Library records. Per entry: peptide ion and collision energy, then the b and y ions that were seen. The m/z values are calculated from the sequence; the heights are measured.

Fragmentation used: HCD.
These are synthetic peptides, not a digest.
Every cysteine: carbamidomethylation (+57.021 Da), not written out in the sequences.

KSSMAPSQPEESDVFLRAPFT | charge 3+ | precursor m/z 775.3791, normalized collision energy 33
120.066 / 50 (y1)
267.134 / 18 (y2)
301.652 / 9 (b6(2+))
364.187 / 39 (y3)
426.242 / 9 (y7(2+))
434.207 / 16 (b4)
435.224 / 19 (y4)
505.244 / 88 (b5)
591.325 / 46 (y5)
602.297 / 7 (b6)
689.329 / 12 (b7)
704.409 / 57 (y6)
754.375 / 20 (y13(2+))
817.387 / 95 (b8)
818.404 / 36 (y14(2+))
851.477 / 100 (y7)
945.965 / 12 (y17(2+))
950.546 / 26 (y8)
980.975 / 15 (b18(2+))
1065.573 / 20 (y9)
1103.036 / 4 (b20(2+))
1152.605 / 23 (y10)
1281.647 / 14 (y11)
1374.584 / 5 (b13)

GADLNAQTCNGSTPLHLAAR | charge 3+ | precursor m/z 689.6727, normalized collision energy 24
129.066 / 5 (b2)
175.119 / 4 (y1)
244.093 / 51 (b3)
317.193 / 7 (y3)
357.177 / 23 (b4)
389.240 / 14 (y7(2+))
430.277 / 4 (y4)
439.764 / 7 (y8(2+))
471.220 / 11 (b5)
511.791 / 8 (y10(2+))
542.257 / 15 (b6)
567.336 / 7 (y5)
648.828 / 22 (y12(2+))
670.315 / 5 (b7)
699.351 / 96 (y13(2+))
763.381 / 75 (y14(2+))
777.473 / 19 (y7)
798.899 / 91 (y15(2+))
855.921 / 100 (y16(2+))
878.521 / 6 (y8)
912.463 / 16 (y17(2+))
969.976 / 14 (y18(2+))

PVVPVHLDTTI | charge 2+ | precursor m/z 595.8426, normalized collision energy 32
132.102 / 6 (y1)
197.128 / 100 (b2)
233.150 / 8 (y2)
296.197 / 25 (b3)
315.192 / 5 (b6(2+))
371.734 / 2 (b7(2+))
393.250 / 2 (b4)
429.248 / 8 (b8(2+))
449.224 / 2 (y4)
479.771 / 4 (b9(2+))
492.318 / 3 (b5)
530.295 / 2 (b10(2+))
562.308 / 18 (y5)
629.377 / 5 (b6)
699.367 / 19 (y6)
742.461 / 3 (b7)
798.436 / 2 (y7)
857.488 / 3 (b8)
895.488 / 43 (y8)
958.536 / 5 (b9)
994.557 / 28 (y9)
1059.583 / 2 (b10)
1093.625 / 5 (y10)

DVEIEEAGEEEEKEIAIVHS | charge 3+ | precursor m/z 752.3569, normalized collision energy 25
106.050 / 4 (y1)
215.103 / 65 (b2)
243.109 / 30 (y2)
342.177 / 12 (y3)
344.145 / 88 (b3)
448.764 / 2 (y8(2+))
455.261 / 6 (y4)
457.229 / 21 (b4)
526.298 / 9 (y5)
577.806 / 2 (y10(2+))
586.272 / 7 (b5)
639.382 / 3 (y6)
642.328 / 6 (y11(2+))
706.849 / 3 (y12(2+))
715.314 / 4 (b6)
735.360 / 47 (y13(2+))
768.425 / 3 (y7)
770.878 / 38 (y14(2+))
786.352 / 5 (b7)
835.399 / 51 (y15(2+))
899.921 / 100 (y16(2+))
956.463 / 59 (y17(2+))
957.447 / 28 (b17(2+))
1020.984 / 60 (y18(2+))
1025.563 / 7 (y9)

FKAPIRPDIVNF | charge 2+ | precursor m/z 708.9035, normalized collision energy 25
166.086 / 16 (y1)
276.171 / 81 (b2)
280.129 / 47 (y2)
347.208 / 54 (b3)
379.198 / 6 (y3)
463.266 / 3 (b8(2+))
519.808 / 7 (b9(2+))
569.343 / 30 (b10(2+))
571.322 / 5 (y10(2+))
626.364 / 74 (b11(2+))
635.369 / 19 (y11(2+))
704.361 / 5 (y6)
713.446 / 10 (b6)
860.462 / 7 (y7)
925.525 / 6 (b8)
1038.609 / 18 (b9)
1070.599 / 100 (y9)
1137.678 / 50 (b10)
1141.636 / 91 (y10)

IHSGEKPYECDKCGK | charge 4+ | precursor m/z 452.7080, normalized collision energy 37
147.113 / 19 (y1)
204.134 / 31 (y2)
246.634 / 3 (y4(2+))
251.150 / 100 (b2)
338.182 / 12 (b3)
364.165 / 79 (y3)
384.162 / 16 (y6(2+))
386.164 / 22 (y9(3+))
395.204 / 7 (b4)
448.684 / 8 (y7(2+))
490.883 / 4 (y12(3+))
492.260 / 47 (y4)
519.894 / 6 (y13(3+))
521.254 / 13 (b9(2+))
524.246 / 8 (b5)
530.215 / 33 (y8(2+))
565.580 / 4 (y14(3+))
578.742 / 58 (y9(2+))
607.287 / 25 (y5)
642.789 / 6 (y10(2+))
735.821 / 7 (y12(2+))
767.317 / 55 (y6)
779.337 / 3 (y13(2+))
896.360 / 47 (y7)
1059.423 / 32 (y8)
1156.476 / 24 (y9)

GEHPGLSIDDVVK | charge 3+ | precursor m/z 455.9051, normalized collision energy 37
147.113 / 65 (y1)
173.128 / 81 (y3(2+))
187.071 / 13 (b2)
246.181 / 67 (y2)
324.130 / 41 (b3)
345.250 / 21 (y3)
460.277 / 24 (y4)
478.204 / 14 (b5)
575.304 / 100 (y5)
591.289 / 22 (b6)
678.321 / 31 (b7)
688.388 / 17 (y6)
775.420 / 16 (y7)

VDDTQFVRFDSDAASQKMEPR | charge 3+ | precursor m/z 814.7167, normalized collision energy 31
175.119 / 7 (y1)
215.103 / 10 (b2)
272.172 / 100 (y2)
330.130 / 11 (b3)
330.679 / 4 (y5(2+))
394.708 / 2 (y6(2+))
401.214 / 7 (y3)
431.177 / 6 (b4)
438.224 / 13 (y7(2+))
473.742 / 7 (y8(2+))
509.261 / 15 (y9(2+))
532.255 / 23 (y4)
559.236 / 3 (b5)
610.290 / 6 (y11(2+))
660.350 / 21 (y5)
706.304 / 3 (b6)
713.318 / 4 (b12(2+))
741.338 / 2 (y13(2+))
748.836 / 4 (b13(2+))
784.355 / 3 (b14(2+))
788.408 / 12 (y6)
805.373 / 2 (b7)
819.389 / 11 (y14(2+))
827.871 / 1 (b15(2+))
868.923 / 8 (y15(2+))
875.440 / 24 (y7)
942.457 / 15 (y16(2+))
946.477 / 11 (y8)
961.474 / 4 (b8)
1006.486 / 11 (y17(2+))
1017.515 / 7 (y9)
1021.468 / 4 (b18(2+))
1057.010 / 10 (y18(2+))
1085.989 / 29 (b19(2+))
1114.524 / 14 (y19(2+))
1132.542 / 3 (y10)
1172.037 / 19 (y20(2+))
1219.574 / 5 (y11)
1223.569 / 5 (b10)
1425.628 / 10 (b12)
1496.665 / 3 (b13)
1567.702 / 3 (b14)
1654.734 / 2 (b15)

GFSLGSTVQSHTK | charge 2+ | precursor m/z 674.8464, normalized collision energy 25
147.113 / 4 (y1)
205.097 / 13 (b2)
248.160 / 9 (y2)
292.129 / 40 (b3)
385.219 / 5 (y3)
405.213 / 5 (b4)
462.235 / 5 (b5)
472.251 / 15 (y4)
472.743 / 9 (y9(2+))
529.285 / 23 (y10(2+))
549.267 / 3 (b6)
572.801 / 60 (y11(2+))
600.310 / 20 (y5)
646.336 / 3 (y12(2+))
650.314 / 1 (b7)
699.378 / 16 (y6)
749.383 / 2 (b8)
800.426 / 19 (y7)
877.441 / 2 (b9)
887.458 / 28 (y8)
944.480 / 100 (y9)
964.473 / 1 (b10)
1057.564 / 17 (y10)
1101.532 / 4 (b11)
1144.596 / 16 (y11)
1202.580 / 3 (b12)

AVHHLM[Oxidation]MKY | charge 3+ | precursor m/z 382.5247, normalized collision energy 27
171.113 / 14 (b2)
182.081 / 28 (y1)
223.119 / 3 (b4(2+))
279.661 / 2 (b5(2+))
308.172 / 14 (b3)
310.176 / 16 (y2)
351.172 / 3 (y5(2+))
353.179 / 9 (b6(2+))
418.699 / 2 (b7(2+))
419.701 / 23 (y6(2+))
441.217 / 9 (y3)
445.231 / 13 (b4)
482.746 / 1 (b8(2+))
488.231 / 100 (y7(2+))
537.765 / 16 (y8(2+))
558.315 / 4 (b5)
588.252 / 10 (y4)
701.336 / 14 (y5)
705.350 / 5 (b6)
836.391 / 3 (b7)
838.395 / 19 (y6)

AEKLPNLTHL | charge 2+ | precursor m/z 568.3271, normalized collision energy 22
132.102 / 3 (y1)
201.087 / 6 (b2)
269.161 / 10 (y2)
329.182 / 18 (b3)
370.208 / 6 (y3)
442.266 / 57 (b4)
468.287 / 39 (y8(2+))
483.293 / 1 (y4)
502.780 / 29 (b9(2+))
532.809 / 5 (y9(2+))
597.336 / 2 (y5)
653.362 / 1 (b6)
694.388 / 100 (y6)
766.446 / 3 (b7)
807.472 / 30 (y7)
867.493 / 9 (b8)
935.567 / 10 (y8)

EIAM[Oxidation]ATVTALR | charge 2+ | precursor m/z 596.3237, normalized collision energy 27
175.119 / 45 (y1)
243.134 / 18 (b2)
288.203 / 11 (y2)
314.171 / 7 (b3)
359.240 / 9 (y3)
439.742 / 11 (y8(2+))
460.288 / 31 (y4)
475.260 / 27 (y9(2+))
559.356 / 27 (y5)
660.404 / 52 (y6)
731.441 / 100 (y7)
878.476 / 32 (y8)
904.444 / 8 (b9)
949.514 / 46 (y9)

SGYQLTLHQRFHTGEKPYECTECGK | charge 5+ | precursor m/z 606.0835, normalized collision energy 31
145.061 / 72 (b2)
147.113 / 37 (y1)
204.134 / 17 (y2)
308.124 / 21 (b3)
364.165 / 47 (y3)
436.183 / 10 (b4)
493.208 / 9 (y4)
572.226 / 51 (y9(2+))
594.255 / 22 (y5)
650.314 / 27 (b6)
666.965 / 18 (y16(3+))
709.651 / 44 (y17(3+))
754.286 / 37 (y6)
755.337 / 100 (y18(3+))
779.829 / 27 (y13(2+))
793.032 / 44 (y19(3+))
826.714 / 95 (y20(3+))
864.409 / 79 (y21(3+))
883.328 / 25 (y7)
907.095 / 31 (y22(3+))
1046.392 / 18 (y8)
1143.445 / 41 (y9)